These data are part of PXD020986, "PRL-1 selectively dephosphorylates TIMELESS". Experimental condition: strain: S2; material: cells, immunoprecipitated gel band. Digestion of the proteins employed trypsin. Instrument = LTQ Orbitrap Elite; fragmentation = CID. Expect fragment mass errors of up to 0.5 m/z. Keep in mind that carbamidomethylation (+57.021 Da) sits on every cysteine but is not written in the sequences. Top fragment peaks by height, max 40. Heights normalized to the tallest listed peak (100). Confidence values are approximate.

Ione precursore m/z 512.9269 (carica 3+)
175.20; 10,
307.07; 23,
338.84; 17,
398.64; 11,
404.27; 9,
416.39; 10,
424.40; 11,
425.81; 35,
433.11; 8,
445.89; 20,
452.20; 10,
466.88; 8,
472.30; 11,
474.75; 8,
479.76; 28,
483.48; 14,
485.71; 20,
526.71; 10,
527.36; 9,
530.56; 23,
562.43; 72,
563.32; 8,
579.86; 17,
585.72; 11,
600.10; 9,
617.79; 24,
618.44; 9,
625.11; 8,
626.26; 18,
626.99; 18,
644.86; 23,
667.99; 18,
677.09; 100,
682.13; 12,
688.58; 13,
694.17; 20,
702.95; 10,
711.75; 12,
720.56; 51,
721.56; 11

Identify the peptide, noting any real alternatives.
- PSTQASSSDM(+15.99)IIKR: 99%

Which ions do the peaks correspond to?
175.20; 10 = y1,
307.07; 23 = unknown,
338.84; 17 = y5^2,
398.64; 11 = unknown,
404.27; 9 = unknown,
416.39; 10 = y3,
424.40; 11 = unknown,
425.81; 35 = unknown,
433.11; 8 = unknown,
445.89; 20 = unknown,
452.20; 10 = unknown,
466.88; 8 = unknown,
472.30; 11 = unknown,
474.75; 8 = unknown,
479.76; 28 = unknown,
483.48; 14 = y8^2,
485.71; 20 = unknown,
526.71; 10 = y9^2,
527.36; 9 = unknown,
530.56; 23 = unknown,
562.43; 72 = y10^2,
563.32; 8 = unknown,
579.86; 17 = unknown,
585.72; 11 = unknown,
600.10; 9 = unknown,
617.79; 24 = unknown,
618.44; 9 = unknown,
625.11; 8 = unknown,
626.26; 18 = y11^2,
626.99; 18 = unknown,
644.86; 23 = unknown,
667.99; 18 = unknown,
677.09; 100 = y12^2,
682.13; 12 = b13^2,
688.58; 13 = unknown,
694.17; 20 = unknown,
702.95; 10 = unknown,
711.75; 12 = unknown,
720.56; 51 = y13^2,
721.56; 11 = unknown